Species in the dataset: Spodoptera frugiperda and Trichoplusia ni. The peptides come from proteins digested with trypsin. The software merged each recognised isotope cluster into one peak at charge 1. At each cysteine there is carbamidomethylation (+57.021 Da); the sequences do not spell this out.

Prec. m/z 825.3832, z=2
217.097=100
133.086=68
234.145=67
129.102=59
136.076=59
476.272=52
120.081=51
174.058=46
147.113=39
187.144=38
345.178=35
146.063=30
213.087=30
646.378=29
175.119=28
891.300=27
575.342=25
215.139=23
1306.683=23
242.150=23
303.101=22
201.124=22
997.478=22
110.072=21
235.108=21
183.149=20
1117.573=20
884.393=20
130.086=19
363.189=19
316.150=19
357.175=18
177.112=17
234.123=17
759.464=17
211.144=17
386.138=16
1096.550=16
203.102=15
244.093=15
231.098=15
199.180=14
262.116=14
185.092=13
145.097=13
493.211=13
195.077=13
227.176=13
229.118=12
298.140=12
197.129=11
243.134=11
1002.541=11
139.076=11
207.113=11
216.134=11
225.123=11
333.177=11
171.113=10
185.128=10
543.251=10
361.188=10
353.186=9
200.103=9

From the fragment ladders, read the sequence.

The precursor appears at m/z 825.3832 with charge 2+; its neutral mass is 1648.752 Da.

The y ladder begins at 19.018 (water plus a proton) and is read from the C-terminus:
y1 147.113: +128.095 = K
y2 234.145: +87.032 = S
y3 363.189: +129.044 = E
y4 476.272: +113.083 = L/I
y5 575.342: +99.070 = V
y6 646.378: +71.036 = A
y7 759.464: +113.086 = L/I
y9 1002.541: +243.077 = maybe D + Q, or E + N; order not shown
y10 1117.573: +115.032 = D
Last y ion to MH+: 532.19 = an unresolved gap

The b series goes from the N-terminus, and its starting value is a proton (1.007):
b1 174.058: +173.051 = M with the terminal +42.01
b2 303.101: +129.043 = E
b? 891.300: +588.199 = an unresolved gap

Across the two ladders, b 303.101 to the complement of y 1117.573: 230.09 = maybe E + T, or M + V; order not shown

The steps fix [+42.0106]-ME[gap 230.09]D[gap 243.077]LAVLESK, where a mass stands for residues that they leave open. Any L could be I.

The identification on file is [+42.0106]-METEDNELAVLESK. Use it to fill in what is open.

- TE: calculated 230.090, observed 230.09
- NE: calculated 243.086, observed 243.077
Whole peptide: calculated 1648.750 Da, measured 1648.752.

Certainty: 0.99
Fragment matches: y1-H2O (129.10); y1-NH3 (130.09); a1 (146.06); y1 (147.11); b1 (174.06); y2-H2O (216.13); y2 (234.15); b2 (303.10); y3-H2O (345.18); NEL internal (357.18); y3 (363.19); b3-H2O (386.14); y4 (476.27); y5 (575.34); y6 (646.38); y7 (759.46); b7 (891.30); y9 (1002.54); y10 (1117.57)